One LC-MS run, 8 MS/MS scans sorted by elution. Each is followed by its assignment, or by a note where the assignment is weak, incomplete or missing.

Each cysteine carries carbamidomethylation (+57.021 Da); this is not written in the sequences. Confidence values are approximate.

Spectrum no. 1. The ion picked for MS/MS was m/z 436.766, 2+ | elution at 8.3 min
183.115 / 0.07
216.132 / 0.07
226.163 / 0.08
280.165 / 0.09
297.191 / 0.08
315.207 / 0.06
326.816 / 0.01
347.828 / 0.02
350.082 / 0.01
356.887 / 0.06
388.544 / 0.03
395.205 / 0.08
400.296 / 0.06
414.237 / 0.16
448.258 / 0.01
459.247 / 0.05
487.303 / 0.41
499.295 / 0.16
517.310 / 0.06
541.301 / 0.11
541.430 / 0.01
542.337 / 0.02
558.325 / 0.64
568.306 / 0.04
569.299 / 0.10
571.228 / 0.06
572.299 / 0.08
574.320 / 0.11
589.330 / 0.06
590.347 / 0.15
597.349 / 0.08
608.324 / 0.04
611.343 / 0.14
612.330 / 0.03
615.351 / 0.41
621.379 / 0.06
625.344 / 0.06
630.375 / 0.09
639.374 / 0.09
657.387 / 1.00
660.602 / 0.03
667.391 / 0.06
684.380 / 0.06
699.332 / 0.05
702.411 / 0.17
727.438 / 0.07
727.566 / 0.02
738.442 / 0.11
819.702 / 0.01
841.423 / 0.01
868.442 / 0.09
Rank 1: SKVINSPK (confidence 0.80)
Ion assignments: y6 657.387; y5 558.325; internal VINS 414.237; b6-H2O 611.343; y5-NH3 541.301; y6-H2O 639.374; b3-H2O 297.191; b2 216.132; b3 315.207; b6-NH3 612.330; b5 542.337

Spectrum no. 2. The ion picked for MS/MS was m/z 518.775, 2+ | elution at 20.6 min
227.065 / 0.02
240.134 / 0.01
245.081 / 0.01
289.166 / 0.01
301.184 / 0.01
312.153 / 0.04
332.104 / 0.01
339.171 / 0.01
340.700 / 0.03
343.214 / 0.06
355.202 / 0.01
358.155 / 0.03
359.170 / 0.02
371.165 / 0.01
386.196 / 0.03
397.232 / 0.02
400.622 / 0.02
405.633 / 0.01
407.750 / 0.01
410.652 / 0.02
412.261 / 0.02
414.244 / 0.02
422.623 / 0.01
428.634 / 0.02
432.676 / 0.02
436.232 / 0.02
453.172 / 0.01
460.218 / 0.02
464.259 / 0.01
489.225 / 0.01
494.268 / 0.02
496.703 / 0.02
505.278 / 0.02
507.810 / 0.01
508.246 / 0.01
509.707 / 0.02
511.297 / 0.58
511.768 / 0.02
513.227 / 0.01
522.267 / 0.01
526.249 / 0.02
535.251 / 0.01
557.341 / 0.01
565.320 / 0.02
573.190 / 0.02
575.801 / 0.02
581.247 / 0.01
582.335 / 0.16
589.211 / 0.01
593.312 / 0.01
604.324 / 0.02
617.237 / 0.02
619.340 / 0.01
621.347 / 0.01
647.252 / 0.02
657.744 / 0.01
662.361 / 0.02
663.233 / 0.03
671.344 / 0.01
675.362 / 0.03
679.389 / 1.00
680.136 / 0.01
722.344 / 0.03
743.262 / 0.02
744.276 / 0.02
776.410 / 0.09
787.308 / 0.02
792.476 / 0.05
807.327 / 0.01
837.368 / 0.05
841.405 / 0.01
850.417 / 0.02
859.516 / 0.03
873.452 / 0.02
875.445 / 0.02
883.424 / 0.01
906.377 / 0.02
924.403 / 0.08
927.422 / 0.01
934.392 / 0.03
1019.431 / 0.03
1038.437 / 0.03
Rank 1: EDIPAPAPAR (confidence 0.99)
Ion assignments: y7 679.389; y5 511.297; y6 582.335; y3 343.214; y8 792.476; b3 358.155; b2-H2O 227.065; internal PAPAPA 505.278; y6-NH3 565.320; b5 526.249; y4 414.244; y7-NH3 662.361; y5-NH3 494.268; b5-H2O 508.246; b2 245.081; internal APA 240.134

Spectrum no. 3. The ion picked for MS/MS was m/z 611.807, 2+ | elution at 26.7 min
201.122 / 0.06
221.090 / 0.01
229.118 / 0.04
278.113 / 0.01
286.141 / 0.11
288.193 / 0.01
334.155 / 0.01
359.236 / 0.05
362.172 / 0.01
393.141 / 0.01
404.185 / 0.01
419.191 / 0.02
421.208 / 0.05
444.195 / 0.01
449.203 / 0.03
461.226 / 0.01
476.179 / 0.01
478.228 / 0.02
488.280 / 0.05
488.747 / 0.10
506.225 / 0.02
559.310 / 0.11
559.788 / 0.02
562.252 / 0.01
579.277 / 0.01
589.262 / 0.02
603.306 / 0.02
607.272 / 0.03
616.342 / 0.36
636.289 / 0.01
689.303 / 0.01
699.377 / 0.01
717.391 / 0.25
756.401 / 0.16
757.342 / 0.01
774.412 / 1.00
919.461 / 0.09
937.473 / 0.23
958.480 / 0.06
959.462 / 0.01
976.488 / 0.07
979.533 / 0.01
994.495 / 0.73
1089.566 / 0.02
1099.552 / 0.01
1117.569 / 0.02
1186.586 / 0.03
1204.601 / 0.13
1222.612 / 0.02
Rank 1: DIGYGTGAEAIR (confidence 0.99)
Ion assignments: y8 774.412; y10 994.495; y6 616.342; y7 717.391; y9 937.473; y8-H2O 756.401; b3 286.141; y10-H2O++ 488.747; y9-H2O 919.461; y10-H2O 976.488; a2 201.122; y4 488.280; y3 359.236; a4 421.208; b2 229.118; b4 449.203; b6 607.272; b6-H2O 589.262; prec 1222.612; a5 478.228; y11-H2O 1089.566; b5 506.225; a6 579.277; y7-H2O 699.377; internal GYG 278.113; internal GY 221.090

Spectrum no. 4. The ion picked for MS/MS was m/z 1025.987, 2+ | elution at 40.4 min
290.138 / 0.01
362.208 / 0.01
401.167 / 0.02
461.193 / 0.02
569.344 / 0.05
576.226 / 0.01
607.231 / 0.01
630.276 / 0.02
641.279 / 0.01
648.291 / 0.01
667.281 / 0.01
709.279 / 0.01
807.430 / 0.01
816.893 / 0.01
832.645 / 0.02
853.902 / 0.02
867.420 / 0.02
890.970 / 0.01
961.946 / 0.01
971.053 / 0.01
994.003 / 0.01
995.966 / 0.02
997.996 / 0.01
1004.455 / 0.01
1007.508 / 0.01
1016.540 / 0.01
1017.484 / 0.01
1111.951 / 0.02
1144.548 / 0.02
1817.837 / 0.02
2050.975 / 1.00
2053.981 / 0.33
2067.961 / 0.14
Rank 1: TDTTTQFIDASGEDFFKK (confidence 0.60)
Ion assignments: y4 569.344; y16-NH3 1817.837; b4-H2O 401.167; y15++ 867.420; b6-H2O 630.276; a3 290.138; y14++ 816.893; prec-NH3++ 1017.484; b6 648.291

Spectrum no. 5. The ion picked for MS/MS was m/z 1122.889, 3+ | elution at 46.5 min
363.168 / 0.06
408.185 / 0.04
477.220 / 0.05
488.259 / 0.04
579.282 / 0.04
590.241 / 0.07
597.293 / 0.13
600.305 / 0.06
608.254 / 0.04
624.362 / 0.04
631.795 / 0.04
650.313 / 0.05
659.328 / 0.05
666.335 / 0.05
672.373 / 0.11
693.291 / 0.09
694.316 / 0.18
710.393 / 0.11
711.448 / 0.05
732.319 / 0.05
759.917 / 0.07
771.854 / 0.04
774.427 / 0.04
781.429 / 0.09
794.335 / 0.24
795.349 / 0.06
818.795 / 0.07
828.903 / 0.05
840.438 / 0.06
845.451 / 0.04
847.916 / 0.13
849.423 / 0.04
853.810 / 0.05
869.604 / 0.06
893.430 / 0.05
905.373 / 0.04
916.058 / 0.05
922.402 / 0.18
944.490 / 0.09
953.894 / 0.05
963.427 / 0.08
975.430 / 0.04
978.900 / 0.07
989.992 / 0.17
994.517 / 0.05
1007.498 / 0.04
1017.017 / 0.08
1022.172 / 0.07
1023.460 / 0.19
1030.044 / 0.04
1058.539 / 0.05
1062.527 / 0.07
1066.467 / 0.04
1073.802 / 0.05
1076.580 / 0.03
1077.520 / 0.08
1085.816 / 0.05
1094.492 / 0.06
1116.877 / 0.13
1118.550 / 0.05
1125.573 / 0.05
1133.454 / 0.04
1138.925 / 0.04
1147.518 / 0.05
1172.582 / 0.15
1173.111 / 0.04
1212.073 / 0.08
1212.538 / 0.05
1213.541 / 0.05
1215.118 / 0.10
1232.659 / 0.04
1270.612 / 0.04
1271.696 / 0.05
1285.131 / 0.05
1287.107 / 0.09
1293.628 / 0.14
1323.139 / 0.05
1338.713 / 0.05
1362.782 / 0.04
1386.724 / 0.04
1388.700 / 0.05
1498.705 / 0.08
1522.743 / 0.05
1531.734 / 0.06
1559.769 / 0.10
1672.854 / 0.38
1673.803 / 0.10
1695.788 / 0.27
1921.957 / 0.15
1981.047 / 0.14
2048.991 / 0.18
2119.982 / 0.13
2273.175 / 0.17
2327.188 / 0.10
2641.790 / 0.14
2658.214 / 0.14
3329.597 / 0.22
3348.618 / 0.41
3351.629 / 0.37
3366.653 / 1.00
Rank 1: ATNPNVLAYNSTAAGNIPVYQLATQTDTNGMR (confidence 0.99)
Ion assignments: prec 3366.653; b17 1672.854; y7 794.335; y9 1023.460; y8 922.402; b22 2273.175; y18++ 989.992; y17 1921.957; y24++ 1293.628; y15++ 847.916; b6 597.293; prec-H2O+++ 1116.877; b7 710.393; internal PVYQLA 672.373; b23-NH3 2327.188; b16 1559.769; b8 781.429; y6 693.291; b9 944.490; y13 1498.705; y19-NH3++ 1017.017; y23++ 1212.073; y10 1094.492; y29-H2O++ 1531.734; y12-H2O++ 659.328; y4 477.220; b10 1058.539; b14 1388.700; y24-NH3++ 1285.131; b6-H2O 579.282; y8-NH3 905.373

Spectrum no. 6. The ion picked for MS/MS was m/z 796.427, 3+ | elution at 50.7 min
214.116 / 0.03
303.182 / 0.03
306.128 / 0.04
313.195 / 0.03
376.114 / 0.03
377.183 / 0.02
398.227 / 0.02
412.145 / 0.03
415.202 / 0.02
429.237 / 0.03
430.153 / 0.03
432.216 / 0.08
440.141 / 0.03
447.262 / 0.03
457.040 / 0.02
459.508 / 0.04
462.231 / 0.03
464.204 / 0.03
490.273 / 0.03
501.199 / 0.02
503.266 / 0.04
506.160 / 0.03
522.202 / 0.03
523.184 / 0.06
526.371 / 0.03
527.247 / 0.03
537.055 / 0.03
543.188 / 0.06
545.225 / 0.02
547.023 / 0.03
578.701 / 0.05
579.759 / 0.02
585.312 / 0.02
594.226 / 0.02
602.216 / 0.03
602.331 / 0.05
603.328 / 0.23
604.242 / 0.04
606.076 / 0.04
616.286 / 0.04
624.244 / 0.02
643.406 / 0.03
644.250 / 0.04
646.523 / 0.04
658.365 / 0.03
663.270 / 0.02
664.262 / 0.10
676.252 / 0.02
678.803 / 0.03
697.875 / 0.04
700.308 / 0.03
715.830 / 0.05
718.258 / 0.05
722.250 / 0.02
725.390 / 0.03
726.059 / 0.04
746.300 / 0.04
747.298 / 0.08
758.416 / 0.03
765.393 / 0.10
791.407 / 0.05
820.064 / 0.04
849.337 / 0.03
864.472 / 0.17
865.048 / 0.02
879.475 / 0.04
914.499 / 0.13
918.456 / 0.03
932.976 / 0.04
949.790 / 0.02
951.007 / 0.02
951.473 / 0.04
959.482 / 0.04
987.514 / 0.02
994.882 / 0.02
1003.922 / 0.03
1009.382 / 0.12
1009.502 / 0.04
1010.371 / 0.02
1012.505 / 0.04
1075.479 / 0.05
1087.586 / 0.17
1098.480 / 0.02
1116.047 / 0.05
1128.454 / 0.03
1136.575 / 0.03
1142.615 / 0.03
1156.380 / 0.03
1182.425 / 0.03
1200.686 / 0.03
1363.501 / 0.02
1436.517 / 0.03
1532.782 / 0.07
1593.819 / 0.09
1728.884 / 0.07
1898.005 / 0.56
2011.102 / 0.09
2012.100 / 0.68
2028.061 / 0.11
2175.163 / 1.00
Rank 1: NVYLAVPVHLEFDFTRPIEK (confidence 0.90)
Ion assignments: y16 1898.005; y18++ 1087.586; y14++ 864.472; y17 2011.102; b15-NH3 1728.884; y11++ 697.875; y8++ 503.266; b2 214.116; b4 490.273; y18+++ 725.390; y19+++ 758.416; b3 377.183; y8-H2O 987.514
Looks chimeric with: AENDYATEDFMM(ox)WYVAEQR/3 at m/z 795.67, with b6 664.262; y6 765.393; y7 951.473; b9 1009.382

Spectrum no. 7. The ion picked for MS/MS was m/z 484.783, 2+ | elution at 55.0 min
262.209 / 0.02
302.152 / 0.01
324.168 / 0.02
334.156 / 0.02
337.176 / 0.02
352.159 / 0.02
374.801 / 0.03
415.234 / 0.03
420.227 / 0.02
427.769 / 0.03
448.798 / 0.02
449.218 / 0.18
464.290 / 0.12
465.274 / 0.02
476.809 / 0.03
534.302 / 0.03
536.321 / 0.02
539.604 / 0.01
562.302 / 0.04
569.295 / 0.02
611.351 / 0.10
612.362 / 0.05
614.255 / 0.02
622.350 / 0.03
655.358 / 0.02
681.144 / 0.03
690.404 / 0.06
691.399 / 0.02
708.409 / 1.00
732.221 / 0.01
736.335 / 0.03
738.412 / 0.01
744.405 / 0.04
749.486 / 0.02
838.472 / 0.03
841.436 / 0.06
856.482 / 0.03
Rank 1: LFPFGFLK (confidence 0.99)
Ion assignments: y6 708.409; internal FPFG 449.218; y4 464.290; y5 611.351; b5 562.302; internal PFG 302.152

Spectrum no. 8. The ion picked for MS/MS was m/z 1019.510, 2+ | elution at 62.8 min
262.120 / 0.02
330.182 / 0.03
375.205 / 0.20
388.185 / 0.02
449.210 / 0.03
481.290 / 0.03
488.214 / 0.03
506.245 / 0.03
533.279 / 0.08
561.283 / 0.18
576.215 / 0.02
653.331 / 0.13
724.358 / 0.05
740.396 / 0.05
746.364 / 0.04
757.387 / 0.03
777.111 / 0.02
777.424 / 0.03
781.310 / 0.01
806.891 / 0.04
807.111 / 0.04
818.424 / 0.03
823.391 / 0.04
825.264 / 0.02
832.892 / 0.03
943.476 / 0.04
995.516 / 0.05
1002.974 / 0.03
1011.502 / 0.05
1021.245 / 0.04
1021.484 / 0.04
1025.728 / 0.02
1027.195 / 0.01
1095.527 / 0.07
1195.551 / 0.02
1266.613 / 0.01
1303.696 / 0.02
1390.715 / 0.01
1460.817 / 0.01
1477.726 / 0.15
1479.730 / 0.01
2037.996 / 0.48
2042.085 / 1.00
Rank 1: GFGIWPDAVLEEAPFDFK (confidence 0.90)
Ion assignments: prec 2037.996; b4 375.205; b5 561.283; y13 1477.726; y5 653.331; y9 1095.527; y6 724.358; b9 943.476; y14-H2O++ 823.391; b3 262.120

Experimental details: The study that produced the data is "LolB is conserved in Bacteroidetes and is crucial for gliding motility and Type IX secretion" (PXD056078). The sample is from Flavobacterium johnsoniae. Outer membrane fractions of Flavobacterium johnsoniae wild type and lolA1 or lolB1 deletion strains grown in rich CYE medium were compared by label-free proteomics. The aim was to see which outer membrane proteins and lipoproteins, especially gliding and Type IX secretion components, depend on LolA1 and LolB1. Digestion protease: trypsin. Which instrument? timsTOF Pro.